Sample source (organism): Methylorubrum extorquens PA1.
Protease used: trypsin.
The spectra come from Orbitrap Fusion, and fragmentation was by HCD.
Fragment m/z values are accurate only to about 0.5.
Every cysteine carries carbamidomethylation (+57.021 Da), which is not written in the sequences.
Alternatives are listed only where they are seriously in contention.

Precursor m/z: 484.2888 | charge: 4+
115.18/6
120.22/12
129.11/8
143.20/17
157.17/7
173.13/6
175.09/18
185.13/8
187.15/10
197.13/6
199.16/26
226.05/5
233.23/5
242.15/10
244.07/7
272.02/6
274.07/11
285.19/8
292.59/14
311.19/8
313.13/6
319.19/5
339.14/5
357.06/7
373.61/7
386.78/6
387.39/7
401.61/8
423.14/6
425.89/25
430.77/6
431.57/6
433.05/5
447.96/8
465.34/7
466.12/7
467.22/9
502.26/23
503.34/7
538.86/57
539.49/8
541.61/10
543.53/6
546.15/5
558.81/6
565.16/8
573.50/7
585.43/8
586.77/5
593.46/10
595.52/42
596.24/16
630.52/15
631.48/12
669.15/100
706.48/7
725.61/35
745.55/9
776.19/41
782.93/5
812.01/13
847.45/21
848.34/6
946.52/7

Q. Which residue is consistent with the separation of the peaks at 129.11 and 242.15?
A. The gap is 113.04, which matches leucine or isoleucine (L/I), residue mass 113.08.

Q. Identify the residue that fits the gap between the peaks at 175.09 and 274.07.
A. Subtraction gives 98.98, which matches the residue mass of valine (V) (99.07).

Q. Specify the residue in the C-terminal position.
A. R, arginine.

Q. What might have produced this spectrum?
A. AGLAATLFLILHEGRPVR
Probability correct: 0.99

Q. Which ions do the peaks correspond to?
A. 669.15 y11(2+) | 538.86 y9(2+) | 595.52 y10(2+) | 776.19 y13(2+) | 725.61 y12(2+) | 425.89 y7(2+) | 847.45 y15(2+) | 175.09 y1 | 292.59 y5(2+) | 120.22 imm F | 274.07 y2 | 242.15 b3 | 541.61 y14(3+) | 467.22 b6-H2O | 745.55 b8 | 285.19 a4 | 129.11 b2 | 565.16 y15(3+) | 946.52 y8-NH3 | 313.13 b4

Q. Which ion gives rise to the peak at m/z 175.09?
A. The identity of the m/z 175.09 peak is y1: the last residue (R), charge 1+.

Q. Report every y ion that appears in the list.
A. y1, y2, y5, y7, y9, y10, y11, y12, y13, y14 and y15.

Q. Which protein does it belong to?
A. Protein tyrosine phosphatase (BK022_13965, A0A1S1P6E7), residues 151 to 168.